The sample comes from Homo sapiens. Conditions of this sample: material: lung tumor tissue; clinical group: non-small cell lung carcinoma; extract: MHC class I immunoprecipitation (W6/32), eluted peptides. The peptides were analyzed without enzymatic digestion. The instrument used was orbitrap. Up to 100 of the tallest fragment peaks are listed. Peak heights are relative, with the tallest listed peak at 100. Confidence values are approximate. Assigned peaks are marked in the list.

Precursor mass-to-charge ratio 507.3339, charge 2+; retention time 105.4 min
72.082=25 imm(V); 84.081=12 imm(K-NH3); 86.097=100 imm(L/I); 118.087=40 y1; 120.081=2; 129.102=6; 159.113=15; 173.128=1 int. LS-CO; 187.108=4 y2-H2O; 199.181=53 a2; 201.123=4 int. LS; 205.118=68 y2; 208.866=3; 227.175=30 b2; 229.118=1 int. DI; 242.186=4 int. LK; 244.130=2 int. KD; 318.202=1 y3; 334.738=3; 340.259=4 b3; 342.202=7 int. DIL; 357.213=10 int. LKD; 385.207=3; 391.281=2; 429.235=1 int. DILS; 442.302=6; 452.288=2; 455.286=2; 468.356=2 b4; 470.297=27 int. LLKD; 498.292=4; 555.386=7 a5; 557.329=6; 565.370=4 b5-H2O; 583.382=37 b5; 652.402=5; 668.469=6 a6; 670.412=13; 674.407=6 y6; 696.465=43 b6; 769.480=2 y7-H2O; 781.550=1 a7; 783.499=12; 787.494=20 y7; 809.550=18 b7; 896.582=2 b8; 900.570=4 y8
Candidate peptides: {"ILLKDILSV": 0.99}
Precursor mass error: +0.0 ppm
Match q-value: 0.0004
Species: Homo sapiens
Observed mass: 1012.653 Da